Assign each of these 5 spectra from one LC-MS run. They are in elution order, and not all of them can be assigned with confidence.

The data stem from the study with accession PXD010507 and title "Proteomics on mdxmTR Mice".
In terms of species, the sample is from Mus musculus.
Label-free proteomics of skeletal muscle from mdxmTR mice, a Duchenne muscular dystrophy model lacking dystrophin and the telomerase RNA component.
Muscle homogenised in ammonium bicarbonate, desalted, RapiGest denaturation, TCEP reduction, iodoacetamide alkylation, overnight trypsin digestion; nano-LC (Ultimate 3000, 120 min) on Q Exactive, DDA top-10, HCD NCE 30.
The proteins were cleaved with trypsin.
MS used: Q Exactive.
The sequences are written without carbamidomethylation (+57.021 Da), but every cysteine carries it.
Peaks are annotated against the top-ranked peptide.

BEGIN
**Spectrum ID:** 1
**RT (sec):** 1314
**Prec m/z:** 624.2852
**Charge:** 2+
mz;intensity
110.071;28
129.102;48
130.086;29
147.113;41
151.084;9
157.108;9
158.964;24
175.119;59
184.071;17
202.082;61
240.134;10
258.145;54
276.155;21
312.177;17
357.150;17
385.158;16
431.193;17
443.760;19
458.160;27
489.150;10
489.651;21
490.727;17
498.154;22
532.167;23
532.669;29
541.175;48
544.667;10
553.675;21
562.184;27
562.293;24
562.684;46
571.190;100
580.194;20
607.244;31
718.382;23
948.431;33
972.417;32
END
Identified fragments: no assignments
Possible peptides: unassigned

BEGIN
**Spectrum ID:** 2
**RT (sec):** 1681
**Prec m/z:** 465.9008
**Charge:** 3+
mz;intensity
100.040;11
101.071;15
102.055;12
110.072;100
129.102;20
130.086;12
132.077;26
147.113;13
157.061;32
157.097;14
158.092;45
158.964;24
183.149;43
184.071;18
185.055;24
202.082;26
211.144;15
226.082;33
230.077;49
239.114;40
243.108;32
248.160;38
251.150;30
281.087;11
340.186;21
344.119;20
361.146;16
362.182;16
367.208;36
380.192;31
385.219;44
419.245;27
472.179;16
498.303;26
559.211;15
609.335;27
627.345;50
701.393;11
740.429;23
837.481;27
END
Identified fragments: no assignments
Possible peptides: no confident match

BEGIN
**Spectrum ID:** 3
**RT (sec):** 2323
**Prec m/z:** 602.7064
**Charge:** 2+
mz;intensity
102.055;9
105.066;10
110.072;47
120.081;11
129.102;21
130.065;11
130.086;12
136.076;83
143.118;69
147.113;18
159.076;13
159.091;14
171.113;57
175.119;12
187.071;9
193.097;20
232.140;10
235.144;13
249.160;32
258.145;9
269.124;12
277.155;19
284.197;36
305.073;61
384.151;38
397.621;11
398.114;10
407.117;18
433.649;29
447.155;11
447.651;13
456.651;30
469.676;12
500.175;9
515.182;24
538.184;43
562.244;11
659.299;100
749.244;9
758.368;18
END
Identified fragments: no assignments
Possible peptides: unassigned

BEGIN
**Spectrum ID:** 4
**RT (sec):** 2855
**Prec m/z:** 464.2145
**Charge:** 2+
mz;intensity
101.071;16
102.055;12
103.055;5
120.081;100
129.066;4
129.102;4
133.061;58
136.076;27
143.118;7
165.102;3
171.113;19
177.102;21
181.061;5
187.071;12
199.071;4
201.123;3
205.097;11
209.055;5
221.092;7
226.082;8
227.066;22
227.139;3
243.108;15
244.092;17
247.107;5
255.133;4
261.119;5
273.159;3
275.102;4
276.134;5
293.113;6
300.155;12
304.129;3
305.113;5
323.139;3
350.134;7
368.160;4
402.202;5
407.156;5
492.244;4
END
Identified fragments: no assignments
Possible peptides: unassigned

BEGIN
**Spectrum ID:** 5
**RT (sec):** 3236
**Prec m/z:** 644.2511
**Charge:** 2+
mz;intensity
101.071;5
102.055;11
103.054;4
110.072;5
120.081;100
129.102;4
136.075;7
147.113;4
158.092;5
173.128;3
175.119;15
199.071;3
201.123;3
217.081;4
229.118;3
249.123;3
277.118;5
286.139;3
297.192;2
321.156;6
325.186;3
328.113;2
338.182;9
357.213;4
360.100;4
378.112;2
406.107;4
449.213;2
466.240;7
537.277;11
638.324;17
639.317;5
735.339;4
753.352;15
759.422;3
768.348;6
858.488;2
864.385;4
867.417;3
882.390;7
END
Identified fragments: no assignments
Possible peptides: none found